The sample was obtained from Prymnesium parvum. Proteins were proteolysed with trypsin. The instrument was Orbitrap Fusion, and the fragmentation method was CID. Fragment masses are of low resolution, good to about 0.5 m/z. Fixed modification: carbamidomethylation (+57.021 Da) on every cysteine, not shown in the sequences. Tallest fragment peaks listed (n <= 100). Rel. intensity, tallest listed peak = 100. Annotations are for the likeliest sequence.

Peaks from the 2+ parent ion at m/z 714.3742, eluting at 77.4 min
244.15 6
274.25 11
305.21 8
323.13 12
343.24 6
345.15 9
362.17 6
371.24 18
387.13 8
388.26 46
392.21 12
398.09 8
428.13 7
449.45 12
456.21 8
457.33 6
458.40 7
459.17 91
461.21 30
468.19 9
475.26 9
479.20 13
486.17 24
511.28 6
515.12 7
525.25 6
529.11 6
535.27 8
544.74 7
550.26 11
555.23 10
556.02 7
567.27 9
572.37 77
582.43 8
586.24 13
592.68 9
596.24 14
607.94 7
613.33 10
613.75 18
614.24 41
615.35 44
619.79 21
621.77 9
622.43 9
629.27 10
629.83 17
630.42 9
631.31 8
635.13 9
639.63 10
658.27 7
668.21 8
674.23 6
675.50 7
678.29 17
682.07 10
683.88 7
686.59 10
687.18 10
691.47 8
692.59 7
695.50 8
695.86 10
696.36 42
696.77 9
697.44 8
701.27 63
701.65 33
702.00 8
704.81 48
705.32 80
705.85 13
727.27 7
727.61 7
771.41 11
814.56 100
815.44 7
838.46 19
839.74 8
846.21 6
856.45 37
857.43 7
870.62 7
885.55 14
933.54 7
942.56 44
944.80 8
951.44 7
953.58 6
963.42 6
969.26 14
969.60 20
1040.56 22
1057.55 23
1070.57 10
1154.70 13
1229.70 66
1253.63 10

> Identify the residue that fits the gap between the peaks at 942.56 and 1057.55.
Gap of 114.99 observed, consistent with residue mass 115.03 for aspartate (D).

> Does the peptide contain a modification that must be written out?
No reportable modification.

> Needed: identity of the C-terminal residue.
R, that is, arginine.

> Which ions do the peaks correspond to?
y2 +VR 274.25; y3 +N 388.26; y4 +A 459.17; y5 +I 572.37; y6 +E 701.27; y7 +L 814.56; y8 +A 885.55; y9 +G 942.56; y10 +D 1057.55; y12 +GD 1229.70; y12 2+ 615.35; b4 371.24; b5 +D 486.17; b7 +GA 614.24; b8 +L 727.27; b9 +E 856.45; b10 +I 969.60; b11 +A 1040.56; b13 +NV 1253.63; b5-H2O 468.19; b6-H2O 525.25; b7-H2O 596.24; b9-H2O 838.46; b10-H2O 951.44; a4 343.24; a5 458.40; b12 or y11-H2O 1154.70; prec-H2O 2+ 705.32; y7 isotope 815.44; b9 isotope 857.43

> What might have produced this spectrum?
VVGDDGALEIANVR - near certain